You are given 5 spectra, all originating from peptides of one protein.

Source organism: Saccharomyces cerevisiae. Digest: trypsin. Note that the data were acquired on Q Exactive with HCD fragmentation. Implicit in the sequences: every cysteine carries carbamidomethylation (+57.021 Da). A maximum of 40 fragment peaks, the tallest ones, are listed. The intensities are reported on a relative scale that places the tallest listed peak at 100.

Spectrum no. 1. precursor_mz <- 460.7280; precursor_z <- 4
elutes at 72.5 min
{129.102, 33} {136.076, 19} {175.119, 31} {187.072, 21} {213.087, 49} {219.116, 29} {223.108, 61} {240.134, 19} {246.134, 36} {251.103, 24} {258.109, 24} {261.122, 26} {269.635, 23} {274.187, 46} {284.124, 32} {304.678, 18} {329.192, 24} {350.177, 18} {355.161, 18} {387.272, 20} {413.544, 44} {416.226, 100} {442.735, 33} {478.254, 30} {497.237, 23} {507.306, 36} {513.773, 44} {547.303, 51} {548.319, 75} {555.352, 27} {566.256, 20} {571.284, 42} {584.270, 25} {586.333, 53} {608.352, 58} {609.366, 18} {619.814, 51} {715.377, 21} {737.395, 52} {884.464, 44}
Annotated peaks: y4 507.31, y5 +T 608.35, y5(2+) 304.68, y6 +E 737.40, y7 +F 884.46, y7(2+) 442.74, y8(2+) +A 478.25, y9(2+) +A 513.77, y10(2+) +D 571.28, y11(2+) +P 619.81, y11(3+) 413.54, y1-H2O 129.10, b2-H2O 240.13, b4-H2O 497.24, b5-H2O 584.27, DAA internal 258.11, PDA internal 284.12, PDAA internal 355.16
Rank 1: EKQESPDAAFETGFRK
Posterior probability: 0.99
Competing matches: n/a

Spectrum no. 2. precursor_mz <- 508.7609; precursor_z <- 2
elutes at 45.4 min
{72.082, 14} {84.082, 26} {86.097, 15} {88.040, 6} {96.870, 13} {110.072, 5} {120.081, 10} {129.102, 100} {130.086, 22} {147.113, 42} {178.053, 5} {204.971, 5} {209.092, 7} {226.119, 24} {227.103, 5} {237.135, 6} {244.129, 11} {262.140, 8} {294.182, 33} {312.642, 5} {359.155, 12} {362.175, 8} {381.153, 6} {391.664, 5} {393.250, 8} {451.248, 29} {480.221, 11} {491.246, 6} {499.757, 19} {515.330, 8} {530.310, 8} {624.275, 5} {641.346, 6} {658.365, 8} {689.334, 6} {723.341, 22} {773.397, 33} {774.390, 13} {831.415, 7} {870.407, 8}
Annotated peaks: y1 +K 147.11, y2 +F 294.18, y3 +V 393.25, y4 +H 530.31, y5 +Q 658.37, y6 +D 773.40, y7(2+) +K 451.25, b2 +DK 244.13, b3 +D 359.16, b5 +QH 624.28, b5(2+) 312.64, b6 +V 723.34, b6(2+) 362.18, b7 +F 870.41, y1-H2O 129.10, y1-NH3 130.09, y5-NH3 641.35, b2-H2O 226.12, b2-NH3 227.10, a1 88.04, precursor-H2O(2+) 499.76, HV internal 237.14, DQH internal 381.15, DQHV internal 480.22, immonium V 72.08, immonium K-NH3 84.08, immonium H 110.07, immonium F 120.08
Rank 1: DKDQHVFK
Posterior probability: 0.99
Competing matches: n/a

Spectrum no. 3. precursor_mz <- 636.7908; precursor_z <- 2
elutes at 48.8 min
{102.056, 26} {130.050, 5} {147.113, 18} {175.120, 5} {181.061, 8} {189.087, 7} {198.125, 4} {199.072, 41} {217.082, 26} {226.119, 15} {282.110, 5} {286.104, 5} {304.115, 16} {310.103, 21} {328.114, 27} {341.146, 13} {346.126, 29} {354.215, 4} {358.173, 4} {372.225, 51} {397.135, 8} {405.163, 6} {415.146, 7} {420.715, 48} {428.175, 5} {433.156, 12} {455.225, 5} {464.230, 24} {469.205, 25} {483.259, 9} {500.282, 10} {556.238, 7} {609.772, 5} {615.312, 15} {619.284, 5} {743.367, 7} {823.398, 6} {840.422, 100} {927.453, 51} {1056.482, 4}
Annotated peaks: y1 +K 147.11, y3 +PQ 372.23, y4 +Q 500.28, y5 +D 615.31, y6 +Q 743.37, y7 +P 840.42, y7(2+) 420.72, y8 +S 927.45, y8(2+) 464.23, b1 +(+42.01)-S 130.05, b2 +S 217.08, b3 +E 346.13, b4 +S 433.16, y3-H2O 354.22, y4-NH3 483.26, y7-NH3 823.40, y8-H2O(2+) 455.23, b2-H2O 199.07, b3-H2O 328.11, b4-H2O 415.15, a1 102.06, a2 189.09, a4 405.16, PQ-CO internal 198.13, PQ internal 226.12, SES-H2O internal 286.10, SES internal 304.12, PQD internal 341.15, SPQD internal 428.18, PQDQ internal 469.21
Rank 1: (+42.01)-SSESPQDQPQK
Posterior probability: 0.99
Competing matches: n/a

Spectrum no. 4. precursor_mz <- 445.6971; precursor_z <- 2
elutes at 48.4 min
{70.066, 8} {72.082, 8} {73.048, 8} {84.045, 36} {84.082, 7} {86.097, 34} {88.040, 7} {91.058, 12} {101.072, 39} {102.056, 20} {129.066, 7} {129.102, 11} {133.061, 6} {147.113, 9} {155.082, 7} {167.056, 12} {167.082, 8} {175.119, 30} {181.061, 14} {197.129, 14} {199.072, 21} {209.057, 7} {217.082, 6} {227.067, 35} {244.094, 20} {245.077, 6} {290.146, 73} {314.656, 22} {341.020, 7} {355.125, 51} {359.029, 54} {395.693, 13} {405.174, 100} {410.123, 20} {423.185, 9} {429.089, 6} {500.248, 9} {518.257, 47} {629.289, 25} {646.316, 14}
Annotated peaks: y1 +R 175.12, y2 +D 290.15, y3 +D 405.17, y4 +L 518.26, y5 +Q 646.32, b2 +ED 245.08, y4-H2O 500.25, y5-NH3 629.29, y5-H2O(2+) 314.66, b2-H2O 227.07, b3-H2O 355.13, a1 102.06, a2 217.08, DQ internal 244.09, immonium E-H2O 84.05, immonium L/I 86.10, immonium D 88.04, immonium Q 101.07
Rank 1: EDQLDDR
Posterior probability: 0.99
Competing matches: n/a

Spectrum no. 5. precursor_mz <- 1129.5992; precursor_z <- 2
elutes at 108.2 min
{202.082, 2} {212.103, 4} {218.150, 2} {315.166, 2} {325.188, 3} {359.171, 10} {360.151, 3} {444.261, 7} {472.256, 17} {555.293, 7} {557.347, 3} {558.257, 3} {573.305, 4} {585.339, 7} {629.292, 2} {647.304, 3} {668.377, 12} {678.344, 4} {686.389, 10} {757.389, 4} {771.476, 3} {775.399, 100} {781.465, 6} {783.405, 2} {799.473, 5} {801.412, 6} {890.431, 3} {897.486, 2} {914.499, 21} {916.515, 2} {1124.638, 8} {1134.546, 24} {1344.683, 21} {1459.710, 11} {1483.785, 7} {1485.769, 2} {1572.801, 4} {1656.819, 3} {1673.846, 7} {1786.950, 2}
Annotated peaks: y2 +AK 218.15, y6 678.34, y7 +P 775.40, y8 +D 890.43, y10 +PF 1134.55, y12 +PI 1344.68, y13 +D 1459.71, y14 +I 1572.80, y15 +T 1673.85, b3 +IPN 325.19, b4 +F 472.26, b5 +L 585.34, b6 +T 686.39, b7 +I 799.47, b8 +D 914.50, b10 +PI 1124.64, b13 +PFD 1483.79, y7-H2O 757.39, y15-NH3 1656.82, b6-H2O 668.38, b7-H2O 781.47, a4 444.26, a5 557.35, a7 771.48, PN internal 212.10, PNF internal 359.17, PPSFE internal 558.26, PNFLT internal 573.31, PPSFEA internal 629.29
Rank 1: IPNFLTIDPIPFDPPSFEAK
Posterior probability: 0.90
Competing matches: n/a

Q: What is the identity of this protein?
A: RNA polymerase-associated protein LEO1 (LEO1, P38439).

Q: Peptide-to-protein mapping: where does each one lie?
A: SSESPQDQPQK (2-12), IPNFLTIDPIPFDPPSFEAK (173-192), EDQLDDR (204-210), DKDQHVFK (224-231), EKQESPDAAFETGFRK (354-369).

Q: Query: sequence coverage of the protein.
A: 13% coverage, from 62 of 464 residues.